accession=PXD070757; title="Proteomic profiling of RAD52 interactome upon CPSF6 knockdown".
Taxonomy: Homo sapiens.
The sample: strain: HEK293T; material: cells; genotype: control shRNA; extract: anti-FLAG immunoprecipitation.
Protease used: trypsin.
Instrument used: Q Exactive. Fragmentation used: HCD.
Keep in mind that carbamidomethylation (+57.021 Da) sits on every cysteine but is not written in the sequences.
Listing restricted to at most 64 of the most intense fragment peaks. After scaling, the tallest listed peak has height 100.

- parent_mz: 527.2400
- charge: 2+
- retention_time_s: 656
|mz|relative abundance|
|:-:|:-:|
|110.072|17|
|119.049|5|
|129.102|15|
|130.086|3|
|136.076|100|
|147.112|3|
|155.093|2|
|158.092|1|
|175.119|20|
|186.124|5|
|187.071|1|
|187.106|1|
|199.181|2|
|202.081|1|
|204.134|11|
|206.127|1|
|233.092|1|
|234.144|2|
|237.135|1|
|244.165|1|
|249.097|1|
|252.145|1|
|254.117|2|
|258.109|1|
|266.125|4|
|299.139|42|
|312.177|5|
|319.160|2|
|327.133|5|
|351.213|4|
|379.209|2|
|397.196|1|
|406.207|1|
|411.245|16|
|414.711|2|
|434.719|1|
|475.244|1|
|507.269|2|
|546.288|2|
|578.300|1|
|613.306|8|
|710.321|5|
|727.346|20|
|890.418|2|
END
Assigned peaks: 175.119 = y1 +R | 312.177 = y2 +H | 411.245 = y3 +V | 613.306 = y5 +SD | 727.346 = y6 +N | 327.133 = b2 +YY | 158.092 = y1-NH3 | 710.321 = y6-NH3 | 299.139 = a2 | 202.081 = internal NS | 237.135 = internal VH | 110.072 = imm(H) | 136.076 = imm(Y)
Candidates, best first:
- YYNSDVHR - 99%
Mods: none; Backbone bonds with an ion: 5 of 7; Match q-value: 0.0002; Protein match: Spermidine synthase (SRM, P19623); Residues: 278-285; Species: Homo sapiens; Observed mass: 1052.465 Da; Order taken from the database: S4-D5